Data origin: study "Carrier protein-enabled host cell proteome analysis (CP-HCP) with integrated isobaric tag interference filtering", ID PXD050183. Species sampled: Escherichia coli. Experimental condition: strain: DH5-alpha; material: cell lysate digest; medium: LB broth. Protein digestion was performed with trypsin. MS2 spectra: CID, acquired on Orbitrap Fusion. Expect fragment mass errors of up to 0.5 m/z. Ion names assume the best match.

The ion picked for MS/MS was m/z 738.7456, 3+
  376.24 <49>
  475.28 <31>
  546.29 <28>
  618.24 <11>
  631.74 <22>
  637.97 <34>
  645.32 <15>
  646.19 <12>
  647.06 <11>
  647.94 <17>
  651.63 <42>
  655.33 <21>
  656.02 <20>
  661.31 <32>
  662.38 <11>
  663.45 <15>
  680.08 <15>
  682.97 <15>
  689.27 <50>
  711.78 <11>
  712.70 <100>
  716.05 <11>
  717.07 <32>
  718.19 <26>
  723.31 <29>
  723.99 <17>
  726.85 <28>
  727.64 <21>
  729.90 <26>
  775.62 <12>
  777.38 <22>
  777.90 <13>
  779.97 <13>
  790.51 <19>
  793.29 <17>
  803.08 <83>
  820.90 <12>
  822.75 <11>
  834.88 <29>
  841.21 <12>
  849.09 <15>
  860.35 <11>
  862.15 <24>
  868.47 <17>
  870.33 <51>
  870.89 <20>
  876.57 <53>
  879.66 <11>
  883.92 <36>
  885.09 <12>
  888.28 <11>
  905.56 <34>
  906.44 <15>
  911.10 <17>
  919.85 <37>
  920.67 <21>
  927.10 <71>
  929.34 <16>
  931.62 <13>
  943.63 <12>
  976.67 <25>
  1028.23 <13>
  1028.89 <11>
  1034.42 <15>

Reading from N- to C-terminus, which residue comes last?
Residue: lysine (K).

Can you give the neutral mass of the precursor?
Take the m/z, subtract 1.00728, multiply what remains by 3, and you get 2213.215 Da.

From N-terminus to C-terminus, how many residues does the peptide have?
15 amino acid residues.

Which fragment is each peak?
376.24 [y1 +K(tmt)], 475.28 [y2 +V], 546.29 [y3 +A], 661.31 [y4 +D], 790.51 [y5 +E], 905.56 [y6 +D], 631.74 [y7^2 +K(tmt)], 689.27 [y8^2 +D], 803.08 [y10^2 +LN], 876.57 [y11^2 +F], 927.10 [y12^2 +T], 976.67 [y13^2 +V], 651.63 [y13^3], 723.31 [b6], 655.33 [b9^2 +NDK(tmt)], 712.70 [b10^2 +D], 777.38 [b11^2 +E], 834.88 [b12^2 +D], 870.33 [b13^2 +A], 919.85 [b14^2 +V], 662.38 [y4 M+1], 906.44 [y6 M+1]

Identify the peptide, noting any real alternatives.
1. VYVTFLNDK(tmt)DEDAVK(tmt) (almost certain)